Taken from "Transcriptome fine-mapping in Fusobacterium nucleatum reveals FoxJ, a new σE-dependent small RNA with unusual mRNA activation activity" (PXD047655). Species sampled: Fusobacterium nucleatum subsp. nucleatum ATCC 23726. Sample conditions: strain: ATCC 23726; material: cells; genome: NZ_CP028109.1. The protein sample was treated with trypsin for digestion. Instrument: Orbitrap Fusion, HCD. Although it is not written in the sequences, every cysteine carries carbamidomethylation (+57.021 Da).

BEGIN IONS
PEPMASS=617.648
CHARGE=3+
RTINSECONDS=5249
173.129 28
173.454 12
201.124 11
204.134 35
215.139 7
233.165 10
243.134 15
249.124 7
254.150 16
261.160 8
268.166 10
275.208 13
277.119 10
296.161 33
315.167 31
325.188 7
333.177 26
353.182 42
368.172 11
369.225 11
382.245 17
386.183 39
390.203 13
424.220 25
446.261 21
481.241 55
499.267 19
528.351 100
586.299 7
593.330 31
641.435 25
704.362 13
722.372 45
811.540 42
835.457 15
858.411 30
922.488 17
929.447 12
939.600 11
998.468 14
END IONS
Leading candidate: FTHISTGGGASLEFLEGK (very strong, 99%)
Modifications: none
Matched intensity: 53%
Taxon: Fusobacterium nucleatum
Observed mass: 1849.922 Da
Fragment ions: internal IS-CO = 173.13, internal IS = 201.12, y2 = 204.13, internal LE-CO = 215.14, internal FL-CO = 233.17, internal LE = 243.13, b2 = 249.12, internal FL = 261.16, internal EF = 277.12, y3-H2O = 315.17, y3 = 333.18, b3-H2O = 368.17, b3 = 386.18, internal LEF = 390.20, y4 = 446.26, b4 = 499.27, b5 = 586.30, y5 = 593.33, y6-H2O = 704.36, y6 = 722.37, y7 = 835.46, b9 = 858.41, y8 = 922.49, b10 = 929.45, b11-H2O = 998.47